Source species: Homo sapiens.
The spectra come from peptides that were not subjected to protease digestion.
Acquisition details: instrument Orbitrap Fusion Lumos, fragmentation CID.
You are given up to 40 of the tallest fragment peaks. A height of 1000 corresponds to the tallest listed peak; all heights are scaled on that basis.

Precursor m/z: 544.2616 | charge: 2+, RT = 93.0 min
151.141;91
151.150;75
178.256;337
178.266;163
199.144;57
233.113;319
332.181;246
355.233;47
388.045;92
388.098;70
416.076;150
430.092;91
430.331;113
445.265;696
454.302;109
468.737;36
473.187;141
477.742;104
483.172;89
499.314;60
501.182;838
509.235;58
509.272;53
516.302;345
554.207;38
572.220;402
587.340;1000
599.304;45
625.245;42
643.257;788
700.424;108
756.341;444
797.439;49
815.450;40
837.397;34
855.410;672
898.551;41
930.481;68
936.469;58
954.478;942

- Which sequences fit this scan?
  [Acetyl]-DDDIAALVVD
Confidence in the match: 99%

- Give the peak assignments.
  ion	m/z
y6	587.340
b9	954.478
b4	501.182
b6	643.257
y4	445.265
b8	855.410
b7	756.341
b5	572.220
y5	516.302
y2	233.113
y3	332.181
a4	473.187
y7	700.424
b4-H2O	483.172
b3	388.098
y9	930.481
b9-H2O	936.469
internal VV	199.144
y8-H2O	797.439
internal AALV	355.233
b6-H2O	625.245
y8	815.450
b5-H2O	554.207
b8-H2O	837.397